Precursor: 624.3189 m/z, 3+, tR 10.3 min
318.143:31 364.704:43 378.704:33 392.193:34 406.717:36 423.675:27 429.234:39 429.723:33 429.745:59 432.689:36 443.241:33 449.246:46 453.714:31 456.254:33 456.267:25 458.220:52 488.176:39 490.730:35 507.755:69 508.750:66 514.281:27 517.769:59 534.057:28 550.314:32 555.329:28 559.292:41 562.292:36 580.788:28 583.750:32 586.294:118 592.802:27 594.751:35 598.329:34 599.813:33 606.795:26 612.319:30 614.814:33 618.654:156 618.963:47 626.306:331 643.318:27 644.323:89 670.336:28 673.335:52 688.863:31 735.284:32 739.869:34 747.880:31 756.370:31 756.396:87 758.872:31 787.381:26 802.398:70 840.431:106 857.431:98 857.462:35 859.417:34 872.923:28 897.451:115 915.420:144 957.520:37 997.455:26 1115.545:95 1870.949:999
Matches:
  ARTGQELTVNQSHAGSSK [90%]
PTMs: none
Precursor mass error: +3.0 ppm
Matched intensity: 48%
Backbone bonds with an ion: 7 of 17
From protein: Hypothetical sulfate ABC transporter, sulfate-binding protein (BruAb1_1330, Q57CH1)
Organism: Brucella abortus
Observed mass: 1869.935 Da
Stretches of unproven order: A1-Q5, N10-Q11, H13-K18
Assignments: 586.29 is y6, 673.34 is y7, 915.42 is y9, 458.22 is y9++, 507.76 is y10++, 1115.55 is y11, 614.81 is y12++, 514.28 is b5, 643.32 is b6, 756.40 is b7, 378.70 is b7++, 857.46 is b8, 429.23 is b8++, 599.81 is b11++, 392.19 is y8-H2O++, 997.46 is y10-NH3, 670.34 is y13-H2O++, 840.43 is b8-NH3, 1870.95 is p

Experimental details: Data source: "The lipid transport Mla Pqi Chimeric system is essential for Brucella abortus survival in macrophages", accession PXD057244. Organism(s): Brucella abortus. For digestion, trypsin was used. Acquisition was done on timsTOF Pro.